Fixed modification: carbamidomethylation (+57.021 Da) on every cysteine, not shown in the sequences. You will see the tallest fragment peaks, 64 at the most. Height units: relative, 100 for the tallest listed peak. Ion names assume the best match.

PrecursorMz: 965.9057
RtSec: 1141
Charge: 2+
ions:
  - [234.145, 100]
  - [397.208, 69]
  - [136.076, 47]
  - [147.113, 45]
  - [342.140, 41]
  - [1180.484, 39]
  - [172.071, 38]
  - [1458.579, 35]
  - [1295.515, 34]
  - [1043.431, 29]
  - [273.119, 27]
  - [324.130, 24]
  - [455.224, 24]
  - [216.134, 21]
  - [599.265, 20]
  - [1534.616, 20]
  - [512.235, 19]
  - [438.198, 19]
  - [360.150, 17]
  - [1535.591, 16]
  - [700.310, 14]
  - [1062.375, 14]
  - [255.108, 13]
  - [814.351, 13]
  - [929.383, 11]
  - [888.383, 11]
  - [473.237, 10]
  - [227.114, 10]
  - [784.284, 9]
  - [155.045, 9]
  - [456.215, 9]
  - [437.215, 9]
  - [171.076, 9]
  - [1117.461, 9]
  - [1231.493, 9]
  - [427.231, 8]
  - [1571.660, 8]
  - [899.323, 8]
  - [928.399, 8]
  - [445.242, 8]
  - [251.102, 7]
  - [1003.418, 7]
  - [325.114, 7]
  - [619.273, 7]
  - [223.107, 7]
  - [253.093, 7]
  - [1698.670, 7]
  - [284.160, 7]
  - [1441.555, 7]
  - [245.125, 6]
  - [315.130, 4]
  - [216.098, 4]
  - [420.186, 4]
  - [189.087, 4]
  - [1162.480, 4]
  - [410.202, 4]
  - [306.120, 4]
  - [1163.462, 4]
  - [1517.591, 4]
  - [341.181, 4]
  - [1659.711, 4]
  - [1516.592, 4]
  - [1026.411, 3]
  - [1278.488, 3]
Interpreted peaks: {"147.113": "y1 +K", "234.145": "y2 +S", "397.208": "y3 +Y", "512.235": "y4 +D", "599.265": "y5 +S", "700.310": "y6 +T", "814.351": "y7 +N", "929.383": "y8 +D", "1043.431": "y9 +N", "1180.484": "y10 +H", "1295.515": "y11 +D", "1458.579": "y12 +Y", "1571.660": "y13 +L", "172.071": "b2 +GN", "273.119": "b3 +T", "360.150": "b4 +S", "473.237": "b5 +L", "888.383": "b8 +YDH", "1117.461": "b10 +ND", "1231.493": "b11 +N", "1534.616": "b14 +TSD", "216.134": "y2-H2O", "1026.411": "y9-NH3", "1162.480": "y10-H2O", "1163.462": "y10-NH3", "1278.488": "y11-NH3", "1441.555": "y12-NH3", "928.399": "y16-H2O++", "155.045": "b2-NH3", "255.108": "b3-H2O", "342.140": "b4-H2O", "455.224": "b5-H2O", "619.273": "b6-NH3", "1516.592": "b14-H2O", "1517.591": "b14-NH3", "245.125": "a3", "445.242": "a5", "171.076": "int TS-H2O", "189.087": "int TS", "216.098": "int NT", "223.107": "int YS-CO", "251.102": "int YS", "253.093": "int DH", "136.076": "Imm-Y"}
Peptide call: GNTSLYDHNDNTSDYSK
ID confidence: confident, 99%
Theoretical neutral mass: 1929.7977 Da; Matched intensity: 82%; Cleavages seen: 15 of 16; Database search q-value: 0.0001; Protein match: Protease 7 (ompT, P58603); Organism: Escherichia coli; Observed mass: 1929.797 Da; Stretches of unproven order: G1-N2

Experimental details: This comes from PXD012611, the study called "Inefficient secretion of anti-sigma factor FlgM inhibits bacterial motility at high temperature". Organism: Escherichia coli. The sample: run type: fraction series; material: cells; pool: peptides of all growth temperatures (37°C and 42°C); extract: high pH reversed-phase peptide fraction. The protease used was trypsin. What were the spectra measured on? Q Exactive.